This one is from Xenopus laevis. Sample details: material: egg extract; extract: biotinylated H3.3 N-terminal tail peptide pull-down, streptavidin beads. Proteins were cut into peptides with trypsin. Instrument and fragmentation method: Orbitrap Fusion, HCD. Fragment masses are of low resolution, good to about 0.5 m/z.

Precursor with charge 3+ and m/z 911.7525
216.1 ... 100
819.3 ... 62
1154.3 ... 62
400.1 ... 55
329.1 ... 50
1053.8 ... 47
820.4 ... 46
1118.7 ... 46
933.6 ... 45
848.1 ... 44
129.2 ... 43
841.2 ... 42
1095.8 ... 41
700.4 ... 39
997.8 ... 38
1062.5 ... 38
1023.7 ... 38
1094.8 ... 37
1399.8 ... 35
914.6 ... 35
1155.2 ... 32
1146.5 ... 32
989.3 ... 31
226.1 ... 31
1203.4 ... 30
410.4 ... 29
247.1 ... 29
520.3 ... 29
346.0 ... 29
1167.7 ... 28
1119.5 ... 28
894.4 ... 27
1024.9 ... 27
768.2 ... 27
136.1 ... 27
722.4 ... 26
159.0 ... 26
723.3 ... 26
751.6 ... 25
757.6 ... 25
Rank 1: TNIALEES(+79.97)DNEDLFENPPPKPQR [85%]
Modifications: phosphorylation on S8 | Monoisotopic mass: 2732.2331 Da | Share of listed intensity explained: 37% | Bond coverage: 7 of 22 | Protein's organism: Xenopus laevis
Labelled peaks:
  216.1 b2
  329.1 b3
  400.1 y3 or b4
  410.4 y7++
  722.4 y6
  819.3 y7
  841.2 y14++
  933.6 y8
  1062.5 y9
  1118.7 b20-H3PO4++ or y19-H3PO4++
  1167.7 y19++ or b20++
  1203.4 y20++